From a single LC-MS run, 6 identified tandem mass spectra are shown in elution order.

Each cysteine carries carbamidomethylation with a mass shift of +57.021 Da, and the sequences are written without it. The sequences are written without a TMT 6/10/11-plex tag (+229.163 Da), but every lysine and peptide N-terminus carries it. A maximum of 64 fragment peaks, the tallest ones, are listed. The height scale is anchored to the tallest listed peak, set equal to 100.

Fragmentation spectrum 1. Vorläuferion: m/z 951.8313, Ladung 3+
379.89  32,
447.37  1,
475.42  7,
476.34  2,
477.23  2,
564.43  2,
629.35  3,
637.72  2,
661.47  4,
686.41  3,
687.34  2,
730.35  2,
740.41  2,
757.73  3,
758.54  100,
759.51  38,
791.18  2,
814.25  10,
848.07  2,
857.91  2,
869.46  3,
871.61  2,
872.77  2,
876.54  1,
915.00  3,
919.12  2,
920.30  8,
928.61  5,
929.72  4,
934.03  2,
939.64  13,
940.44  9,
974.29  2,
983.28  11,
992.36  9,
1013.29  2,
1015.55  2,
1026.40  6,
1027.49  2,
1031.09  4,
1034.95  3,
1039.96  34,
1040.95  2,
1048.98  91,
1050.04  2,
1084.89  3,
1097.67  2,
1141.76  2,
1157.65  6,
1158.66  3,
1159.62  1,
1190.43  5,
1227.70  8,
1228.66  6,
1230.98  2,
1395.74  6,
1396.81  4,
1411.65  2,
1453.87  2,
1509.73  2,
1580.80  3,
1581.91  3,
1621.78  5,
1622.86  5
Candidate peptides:
1. TGSPGGPGVSGGSPAGGAGGGSSGLPPSTK	99%
Elemental formula: C114[13C]8H199N33[15N]2O43
Bond coverage: 14 of 29
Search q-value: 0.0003
Protein's organism: Homo sapiens
Fragment assignments: y5 (758.54) | b25++ (1048.98) | y5 M+1 (759.51) | b25-H2O++ (1039.96) | y5++ (379.89) | b9 (939.64) | b24-H2O++ (983.28) | y17++ (814.25) | b24++ (992.36) | b9 M+1 (940.44) | b22++ (920.30) | b13 (1227.70) | b3 (475.42) | b13 M+1 (1228.66) | b15 (1395.74) | y7 (928.61) | y27++ (1190.43) | y7 M+1 (929.72) | y4 (661.47) | b15 M+1 (1396.81) | b6 (686.41) | y24++ (1084.89) | b5 (629.35) | b18 (1580.80) | b18 M+1 (1581.91) | y3 (564.43) | y6 (871.61) | b17 (1509.73) | b3 M+1 (476.34)

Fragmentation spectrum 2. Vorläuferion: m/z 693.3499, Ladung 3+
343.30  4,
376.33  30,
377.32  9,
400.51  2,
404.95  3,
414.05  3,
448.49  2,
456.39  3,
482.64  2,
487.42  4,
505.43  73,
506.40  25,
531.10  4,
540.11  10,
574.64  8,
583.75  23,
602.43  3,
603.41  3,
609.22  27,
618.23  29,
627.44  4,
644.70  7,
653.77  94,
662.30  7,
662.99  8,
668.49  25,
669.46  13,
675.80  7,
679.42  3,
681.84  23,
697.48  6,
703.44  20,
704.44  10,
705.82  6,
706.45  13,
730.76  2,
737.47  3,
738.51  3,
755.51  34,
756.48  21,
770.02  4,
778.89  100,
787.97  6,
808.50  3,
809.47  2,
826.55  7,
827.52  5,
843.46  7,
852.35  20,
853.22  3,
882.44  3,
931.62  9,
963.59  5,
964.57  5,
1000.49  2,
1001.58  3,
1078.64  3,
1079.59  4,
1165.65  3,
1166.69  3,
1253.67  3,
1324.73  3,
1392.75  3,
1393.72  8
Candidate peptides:
1. GLSDTPYDSSASYEK	99%
Elemental formula: C85[13C]8H142N18[15N]2O33
Bond coverage: 10 of 14
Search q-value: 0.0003
Protein's organism: Homo sapiens
Fragment assignments: b11-H2O++ (653.77) | y2 (505.43) | y4 (755.51) | y1 (376.33) | y2 M+1 (506.40) | y3 (668.49) | b9++ (583.75) | y4 M+1 (756.48) | b14++ (852.35) | b5 (703.44) | y3 M+1 (669.46) | b8++ (540.11) | b5 M+1 (704.44) | y1 M+1 (377.32) | y5 (826.55) | b7 (963.59) | b8 (1078.64) | y4-H2O (737.47) | b4 (602.43) | b12-H2O (1392.75) | y5-H2O (808.50) | b9 (1165.65)

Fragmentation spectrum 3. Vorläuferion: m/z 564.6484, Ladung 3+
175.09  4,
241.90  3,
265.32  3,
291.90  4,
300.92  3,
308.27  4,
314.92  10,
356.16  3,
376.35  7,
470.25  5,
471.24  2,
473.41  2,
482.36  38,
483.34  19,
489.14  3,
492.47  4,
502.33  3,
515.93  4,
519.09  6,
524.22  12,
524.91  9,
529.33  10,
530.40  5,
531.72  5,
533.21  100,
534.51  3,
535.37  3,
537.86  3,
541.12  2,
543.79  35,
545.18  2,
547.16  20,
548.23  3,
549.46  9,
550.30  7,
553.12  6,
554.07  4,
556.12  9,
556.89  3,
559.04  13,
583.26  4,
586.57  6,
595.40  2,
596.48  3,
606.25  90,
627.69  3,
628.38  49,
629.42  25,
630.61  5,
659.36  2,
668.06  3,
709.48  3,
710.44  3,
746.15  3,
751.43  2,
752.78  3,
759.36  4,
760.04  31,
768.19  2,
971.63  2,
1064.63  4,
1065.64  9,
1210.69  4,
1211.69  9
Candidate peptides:
1. QNGVPEENLPPIR	99%
Elemental formula: C71[13C]4H123N20[15N]O23
Bond coverage: 7 of 12
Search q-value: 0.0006
Protein's organism: Homo sapiens
Fragment assignments: y9++ (533.21) | b9++ (606.25) | b4 (628.38) | y4 (482.36) | b4 M+1 (629.42) | parent-H2O+++ (559.04) | y9-H2O++ or y9-NH3++ (524.22) | b4++ (314.92) | b3 (529.33) | b8++ (549.46) | y9 (1064.63) | y1 (175.09) | b7++ (492.47) | b9 (1210.69) | y12++ (668.06) | y6 (709.48) | y5 (595.40)

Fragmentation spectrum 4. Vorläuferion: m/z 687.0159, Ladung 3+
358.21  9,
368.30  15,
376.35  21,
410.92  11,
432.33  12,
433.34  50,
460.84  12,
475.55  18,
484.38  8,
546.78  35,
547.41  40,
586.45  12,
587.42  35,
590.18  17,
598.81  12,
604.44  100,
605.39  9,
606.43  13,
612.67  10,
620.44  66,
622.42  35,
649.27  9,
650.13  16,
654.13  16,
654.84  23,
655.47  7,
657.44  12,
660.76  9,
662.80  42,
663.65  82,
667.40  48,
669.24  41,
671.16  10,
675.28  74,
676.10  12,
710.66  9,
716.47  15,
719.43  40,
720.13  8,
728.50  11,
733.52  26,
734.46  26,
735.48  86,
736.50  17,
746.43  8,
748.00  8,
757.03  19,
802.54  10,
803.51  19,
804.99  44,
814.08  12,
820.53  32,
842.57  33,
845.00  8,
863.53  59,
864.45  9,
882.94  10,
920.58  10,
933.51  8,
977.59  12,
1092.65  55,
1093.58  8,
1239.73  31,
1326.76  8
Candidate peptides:
1. NFMIQGGDFSEGNGK	99%
Elemental formula: C84[13C]8H141N21[15N]2O28S
Bond coverage: 12 of 14
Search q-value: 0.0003
Protein's organism: Homo sapiens
Fragment assignments: y4 (604.44) | b4 (735.48) | b9++ (620.44) | b5 (863.53) | b8 (1092.65) | y2 (433.34) | b13-H2O++ (804.99) | y11++ (662.80) | y3 (547.41) | y12++ (719.43) | b8++ (546.78) | b3 (622.42) | y4-NH3 (587.42) | b14++ (842.57) | y6 (820.53) | b9 (1239.73) | y5 (733.52) | y1 (376.35) | b12++ (757.03) | y6-NH3 (803.51) | b4 M+1 (736.50) | y5-NH3 (716.47) | b13++ (814.08) | b7 (977.59) | y4-H2O (586.45) | y10++ (598.81) | y6++ (410.92) | b11++ (728.50) | y6-H2O (802.54) | b6 (920.58) | b5 M+1 (864.45) | b12-H2O++ (748.00) | y7++ (484.38) | b8 M+1 (1093.58) | b10 (1326.76)

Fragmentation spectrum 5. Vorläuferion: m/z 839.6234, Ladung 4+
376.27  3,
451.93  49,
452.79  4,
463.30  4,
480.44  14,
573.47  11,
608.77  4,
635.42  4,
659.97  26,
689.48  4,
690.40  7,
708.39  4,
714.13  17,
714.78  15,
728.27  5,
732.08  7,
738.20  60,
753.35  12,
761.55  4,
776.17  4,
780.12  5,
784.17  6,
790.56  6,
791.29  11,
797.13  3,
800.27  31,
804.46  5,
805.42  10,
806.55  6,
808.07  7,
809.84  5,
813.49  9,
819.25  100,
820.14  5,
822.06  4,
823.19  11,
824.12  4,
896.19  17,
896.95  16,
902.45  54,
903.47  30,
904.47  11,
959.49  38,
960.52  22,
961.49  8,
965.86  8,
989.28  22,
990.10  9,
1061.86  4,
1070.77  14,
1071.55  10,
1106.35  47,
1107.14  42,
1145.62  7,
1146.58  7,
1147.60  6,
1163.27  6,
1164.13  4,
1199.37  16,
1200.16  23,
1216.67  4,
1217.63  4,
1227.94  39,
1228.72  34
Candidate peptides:
1. GLTCESCHTTQSAQWYAWGPPNMQCR	90%
Elemental formula: C139[13C]4H212N41[15N]O44S4
Bond coverage: 10 of 25
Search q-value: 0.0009
Protein's organism: Homo sapiens
Fragment assignments: y7 (902.45) | y7++ (451.93) | b17++ (1106.35) | b19++ (1227.94) | y8 (959.49) | y7 M+1 (903.47) | b15++ (989.28) | y8 M+1 (960.52) | b14++ (896.19) | b18++ or y10-NH3 (1199.37) | y8++ (480.44) | b16++ (1070.77) | y9++ (573.47) | y6 (805.42) | y9 (1145.62) | b5 (790.56) | y6 M+1 (806.55) | y10 (1216.67) | y10++ (608.77) | y5 (708.39) | y3 (463.30) | y10 M+1 (1217.63)

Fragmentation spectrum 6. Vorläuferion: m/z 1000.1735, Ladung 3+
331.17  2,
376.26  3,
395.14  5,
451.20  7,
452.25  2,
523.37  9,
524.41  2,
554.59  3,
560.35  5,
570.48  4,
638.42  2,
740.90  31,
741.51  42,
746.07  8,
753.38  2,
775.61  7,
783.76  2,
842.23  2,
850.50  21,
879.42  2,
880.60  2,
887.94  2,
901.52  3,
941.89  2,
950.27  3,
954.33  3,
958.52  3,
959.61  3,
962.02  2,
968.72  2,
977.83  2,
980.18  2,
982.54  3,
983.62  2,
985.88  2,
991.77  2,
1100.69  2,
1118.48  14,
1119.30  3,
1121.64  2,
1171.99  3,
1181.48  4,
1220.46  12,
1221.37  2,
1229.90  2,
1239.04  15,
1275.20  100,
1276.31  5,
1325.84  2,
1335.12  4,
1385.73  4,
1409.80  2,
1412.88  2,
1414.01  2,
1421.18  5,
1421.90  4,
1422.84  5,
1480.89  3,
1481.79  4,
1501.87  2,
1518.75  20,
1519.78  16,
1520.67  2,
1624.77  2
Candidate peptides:
1. TTQPSINESESDPFEVVRDDFK	99%
Elemental formula: C125[13C]8H206N30[15N]2O46
Bond coverage: 10 of 21
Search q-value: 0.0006
Protein's organism: Homo sapiens
Fragment assignments: y20-H2O++ (1275.20) | y10++ (740.90) | y20-H2O+++ (850.50) | b12 (1518.75) | b12 M+1 (1519.78) | b20++ (1239.04) | y19++ (1220.46) | y2 (523.37) | b3 (560.35) | b11-H2O (1385.73) | y14++ (950.27) | y7++ (554.59) | y1 (376.26) | y10 (1480.89) | y3 (638.42) | b1 (331.17) | y12++ (842.23) | y4 (753.38) | y2 M+1 (524.41) | b8 (1100.69)

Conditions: The analysed material came from Homo sapiens. Proteins were cut into peptides with trypsin. Acquired on Orbitrap Fusion Lumos with CID. MS2 resolution: low (0.5 m/z tolerance).